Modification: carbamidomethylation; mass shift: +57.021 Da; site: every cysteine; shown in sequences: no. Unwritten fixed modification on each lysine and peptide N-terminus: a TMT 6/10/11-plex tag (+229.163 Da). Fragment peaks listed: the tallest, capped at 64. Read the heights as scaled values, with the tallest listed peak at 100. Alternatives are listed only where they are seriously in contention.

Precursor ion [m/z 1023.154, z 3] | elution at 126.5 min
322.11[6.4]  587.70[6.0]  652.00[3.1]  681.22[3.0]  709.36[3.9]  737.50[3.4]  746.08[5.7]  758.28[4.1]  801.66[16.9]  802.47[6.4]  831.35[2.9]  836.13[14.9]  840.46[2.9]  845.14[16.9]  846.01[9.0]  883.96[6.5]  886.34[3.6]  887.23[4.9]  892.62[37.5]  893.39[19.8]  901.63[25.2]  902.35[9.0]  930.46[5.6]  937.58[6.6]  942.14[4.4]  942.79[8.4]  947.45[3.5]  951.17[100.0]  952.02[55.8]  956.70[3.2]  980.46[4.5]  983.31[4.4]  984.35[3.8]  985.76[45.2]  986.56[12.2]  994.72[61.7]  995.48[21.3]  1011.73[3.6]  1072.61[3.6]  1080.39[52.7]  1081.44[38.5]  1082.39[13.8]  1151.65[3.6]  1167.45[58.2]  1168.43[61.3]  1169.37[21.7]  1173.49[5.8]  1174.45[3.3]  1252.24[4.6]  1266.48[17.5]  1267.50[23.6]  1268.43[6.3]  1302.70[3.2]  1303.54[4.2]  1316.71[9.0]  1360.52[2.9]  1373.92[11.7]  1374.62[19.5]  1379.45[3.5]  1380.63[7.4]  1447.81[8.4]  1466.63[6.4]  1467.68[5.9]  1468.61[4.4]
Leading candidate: FLMHTAAGDEGGGQSLVSPGSCLEDFR (prob. 90%)
Chemical formula: C128[13C]4H204N35[15N]O44S2 | From protein: Collagen alpha-2(IV) chain (COL4A2, P08572) | Neutral mass: 3066.440 Da | Specificity: one end was not made by the enzyme | Residues the ladder does not order: F1-H4, T5-A6, A7-D9, G20-D25, F26-R27
Explained peaks:
951.17 → b17++
994.72 → b18++
1167.45 → y10
1080.39 → y9
1081.44 → y9 iso1
892.62 → b16-H2O++
901.63 → b16++
1266.48 → y11
845.14 → b15++
801.66 → b14++
836.13 → b15-H2O++
1373.92 → b25++
902.35 → a6
1466.63 → y13
322.11 → y2
1467.68 → y13 iso1
1173.49 → b9
930.46 → b6
983.31 → y8
758.28 → b4
1379.45 → y12
737.50 → b13++
1174.45 → b9 iso1
1302.70 → b10
652.00 → b10++

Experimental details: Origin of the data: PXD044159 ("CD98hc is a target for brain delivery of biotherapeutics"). Taxon: Homo sapiens. Protein cleavage by trypsin. Tandem mass spectra were obtained on Orbitrap Fusion by means of CID fragmentation. Expect fragment mass errors of up to 0.5 m/z.